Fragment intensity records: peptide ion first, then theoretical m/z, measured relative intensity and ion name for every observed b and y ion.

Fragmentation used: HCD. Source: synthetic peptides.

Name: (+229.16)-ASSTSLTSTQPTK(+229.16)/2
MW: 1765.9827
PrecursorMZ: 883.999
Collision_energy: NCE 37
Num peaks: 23
301.207 21 b1
376.276 32 y1
388.239 14 b2
475.271 13 b3
477.323 6 y2
574.376 100 y3
576.319 15 b4
663.351 30 b5
702.435 10 y4
776.435 24 b6
803.482 11 y5
877.483 22 b7
890.514 16 y6
964.515 12 b8
991.562 16 y7
1065.562 11 b9
1104.646 6 y8
1191.678 7 y9
1193.621 23 b10
1292.726 4 y10
1379.758 4 y11
1391.722 2 b12
1466.790 5 y12

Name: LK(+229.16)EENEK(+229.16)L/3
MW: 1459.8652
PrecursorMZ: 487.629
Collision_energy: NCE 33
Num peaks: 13
132.102 14 y1
236.178 10 b2++
300.700 13 b3++
422.242 8 b5++
471.349 90 b2
486.764 12 b6++
489.360 100 y2
600.392 54 b3
618.402 50 y3
674.398 23 y7++
729.434 31 b4
732.445 57 y4
843.477 10 b5

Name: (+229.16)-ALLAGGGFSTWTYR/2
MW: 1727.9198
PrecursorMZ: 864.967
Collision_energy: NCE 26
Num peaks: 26
175.119 34 y1
301.207 67 b1
338.182 8 y2
414.291 89 b2
439.230 7 y3
527.375 100 b3
598.413 72 b4
625.309 7 y4
655.434 18 b5
712.456 10 b6
726.357 4 y5
769.477 7 b7
813.389 7 y6
916.545 12 b8
960.457 4 y7
1003.577 7 b9
1017.479 7 y8
1074.500 12 y9
1104.625 11 b10
1131.522 46 y10
1202.559 51 y11
1290.704 5 b11
1315.643 29 y12
1391.752 6 b12
1428.727 22 y13
1554.815 5 b13

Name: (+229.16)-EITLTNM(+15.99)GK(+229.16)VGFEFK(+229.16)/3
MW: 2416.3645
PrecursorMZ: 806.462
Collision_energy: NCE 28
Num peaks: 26
359.213 100 b1
376.276 57 y1
472.297 47 b2
523.344 52 y2
573.345 28 b3
652.387 18 y3
656.905 8 y7++
685.416 32 y8++
686.429 28 b4
731.921 75 b9++
758.934 12 y9++
781.455 68 b10++
787.476 25 b5
799.455 18 y4
809.966 12 b11++
815.955 22 y10++
856.477 72 y5
866.479 22 y11++
883.500 20 b12++
901.519 10 b6
923.021 13 y12++
948.021 22 b13++
955.545 28 y6
973.545 27 y13++
1021.555 13 b14++
1030.087 17 y14++

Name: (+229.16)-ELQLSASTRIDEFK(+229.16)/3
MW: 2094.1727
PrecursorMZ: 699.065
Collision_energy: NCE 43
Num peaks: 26
359.213 100 b1
376.276 52 y1
472.297 49 b2
518.803 2 y6++
523.344 36 y2
569.327 3 y7++
600.355 80 b3
608.348 8 b9++
612.843 2 y8++
648.361 1 y9++
652.387 40 y3
691.878 5 y10++
713.440 29 b4
722.404 19 b11++
748.420 6 y11++
767.414 25 y4
786.925 4 b12++
800.472 19 b5
812.449 5 y12++
860.459 2 b13++
868.991 7 y13++
871.509 9 b6
880.498 15 y5
958.541 6 b7
1059.588 3 b8
1382.748 3 y10

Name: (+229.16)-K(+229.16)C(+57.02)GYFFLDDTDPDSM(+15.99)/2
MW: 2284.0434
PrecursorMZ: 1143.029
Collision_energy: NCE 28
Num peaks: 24
166.053 2 y1
253.085 6 y2
368.112 1 y3
465.165 40 y4
580.192 6 y5
587.428 4 b1
681.240 2 y6
687.886 5 b7++
745.399 24 b8++
796.267 2 y7
802.913 25 b9++
853.437 5 b10++
910.950 100 b11++
959.477 3 b12++
967.544 4 b4
1016.990 23 b13++
1024.378 1 y9
1060.506 9 b14++
1114.612 5 b5
1261.680 4 b6
1374.764 4 b7
1489.791 4 b8
1604.818 2 b9
1820.893 5 b11